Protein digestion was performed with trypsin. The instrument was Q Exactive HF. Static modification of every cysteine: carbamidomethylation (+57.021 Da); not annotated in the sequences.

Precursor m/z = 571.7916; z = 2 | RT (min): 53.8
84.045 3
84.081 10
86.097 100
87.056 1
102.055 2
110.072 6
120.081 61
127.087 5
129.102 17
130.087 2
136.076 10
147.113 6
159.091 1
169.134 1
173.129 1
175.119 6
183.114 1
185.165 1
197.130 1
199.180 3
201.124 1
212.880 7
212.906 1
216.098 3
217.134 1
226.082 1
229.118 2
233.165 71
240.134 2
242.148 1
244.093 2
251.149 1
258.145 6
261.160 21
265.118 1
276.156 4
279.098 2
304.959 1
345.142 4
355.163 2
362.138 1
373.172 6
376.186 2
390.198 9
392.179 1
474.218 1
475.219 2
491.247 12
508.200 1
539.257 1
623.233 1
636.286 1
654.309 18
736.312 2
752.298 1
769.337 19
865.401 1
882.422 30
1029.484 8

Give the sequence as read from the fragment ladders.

The precursor at m/z 571.7916 with charge 2+ has a neutral mass of 1141.569 Da.

y-ion series, C-terminus onward, starting at 19.018 (water plus a proton):
y1 147.113: +128.095 = K
y2 276.156: +129.043 = E
y3 390.198: +114.042 = N
y4 491.247: +101.049 = T
y5 654.309: +163.062 = Y
y6 769.337: +115.028 = D
y7 882.422: +113.085 = L/I
y8 1029.484: +147.062 = F
Step from the final y ion to the whole peptide (MH+): 113.09 = L/I

The peptide assignment is IFLDYTNEK, for which the calculated mass is 1141.566 Da. The steps do not tell L from I, so the letters chosen there are not shown by the ladders.

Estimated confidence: confident, 99%
Fragment matches: 84.045 (immonium E-H2O), 84.081 (immonium K-NH3), 86.097 (immonium L/I), 87.056 (immonium N), 102.055 (immonium E), 120.081 (immonium F), 129.102 (y1-H2O), 130.087 (y1-NH3), 136.076 (immonium Y), 147.113 (y1), 201.124 (internal-LD-CO), 216.098 (internal-TN), 226.082 (internal-NE-H2O), 229.118 (internal-LD), 233.165 (a2), 244.093 (internal-NE), 258.145 (y2-H2O), 261.160 (b2), 265.118 (internal-YT), 276.156 (y2), 279.098 (internal-DY), 345.142 (internal-TNE), 373.172 (y3-NH3), 376.186 (internal-FLD), 390.198 (y3), 392.179 (internal-LDY), 474.218 (y4-NH3), 491.247 (y4), 508.200 (internal-YTNE), 654.309 (y5), 769.337 (y6), 865.401 (y7-NH3), 882.422 (y7), 1029.484 (y8)